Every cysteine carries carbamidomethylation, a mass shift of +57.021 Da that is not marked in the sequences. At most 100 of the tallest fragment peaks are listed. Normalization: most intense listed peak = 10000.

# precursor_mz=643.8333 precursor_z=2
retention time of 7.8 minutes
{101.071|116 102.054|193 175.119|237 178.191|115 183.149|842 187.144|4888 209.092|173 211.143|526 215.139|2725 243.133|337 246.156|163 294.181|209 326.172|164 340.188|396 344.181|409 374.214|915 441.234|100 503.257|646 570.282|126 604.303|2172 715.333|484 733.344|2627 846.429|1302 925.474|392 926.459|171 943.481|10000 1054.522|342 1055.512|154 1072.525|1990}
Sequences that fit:
1. TLEPLETEGAAR: very high, 99%
Modifications: none | Elemental formula: C54H91N15O21 | Precursor mass error: +0.5 ppm | Bond coverage: 9 of 11 | Order not shown by the fragments: T1-L2, G9-A10
Interpreted peaks:
- 943.48: y9
- 187.14: a2
- 215.14: b2
- 733.34: y7
- 604.30: y6
- 1072.53: y10
- 846.43: y8
- 374.21: y4
- 183.15: internal-PL-CO
- 503.26: y5
- 211.14: internal-PL
- 715.33: y7-H2O
- 344.18: b3
- 340.19: internal-LEP
- 925.47: y9-H2O
- 1054.52: y10-H2O
- 243.13: internal-LE
- 175.12: y1
- 102.05: immonium E
- 926.46: y9-NH3
- 326.17: b3-H2O
- 246.16: y2
- 441.23: b4

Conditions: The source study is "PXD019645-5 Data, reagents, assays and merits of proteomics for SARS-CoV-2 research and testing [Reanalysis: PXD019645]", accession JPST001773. Peptides were produced with trypsin as the protease. Which instrument? Orbitrap Fusion Lumos.